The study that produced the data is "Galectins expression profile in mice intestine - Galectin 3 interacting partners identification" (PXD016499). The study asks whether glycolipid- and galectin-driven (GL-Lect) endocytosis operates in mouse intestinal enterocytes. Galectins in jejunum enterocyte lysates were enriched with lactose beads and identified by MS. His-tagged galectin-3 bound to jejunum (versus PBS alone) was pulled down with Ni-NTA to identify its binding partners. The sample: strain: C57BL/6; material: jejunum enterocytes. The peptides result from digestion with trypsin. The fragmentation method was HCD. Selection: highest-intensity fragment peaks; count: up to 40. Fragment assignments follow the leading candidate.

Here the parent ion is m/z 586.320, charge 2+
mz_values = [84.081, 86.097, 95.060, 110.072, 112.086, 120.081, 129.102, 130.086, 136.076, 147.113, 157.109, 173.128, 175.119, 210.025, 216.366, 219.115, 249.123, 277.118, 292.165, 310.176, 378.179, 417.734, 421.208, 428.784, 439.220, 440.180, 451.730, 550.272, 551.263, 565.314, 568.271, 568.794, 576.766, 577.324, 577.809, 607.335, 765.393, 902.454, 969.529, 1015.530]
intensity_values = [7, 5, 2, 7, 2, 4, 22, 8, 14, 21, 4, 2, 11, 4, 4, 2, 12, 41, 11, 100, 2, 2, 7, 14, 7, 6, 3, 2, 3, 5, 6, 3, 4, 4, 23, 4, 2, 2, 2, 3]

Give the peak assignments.
577.809 -> p-NH3^2, 136.076 -> immonium Y, 175.119 -> y1, 110.072 -> immonium H, 86.097 -> immonium L/I, 565.314 -> y5, 577.324 -> p-H2O^2, 157.109 -> y1-H2O, 607.335 -> b5, 1015.530 -> y9, 451.730 -> y8^2, 112.086 -> immonium R-NH3, 765.393 -> y7, 378.179 -> y3-NH3, 902.454 -> y8, 417.734 -> b8^2

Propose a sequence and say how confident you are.
RIHAEGLGYR
ID confidence: secure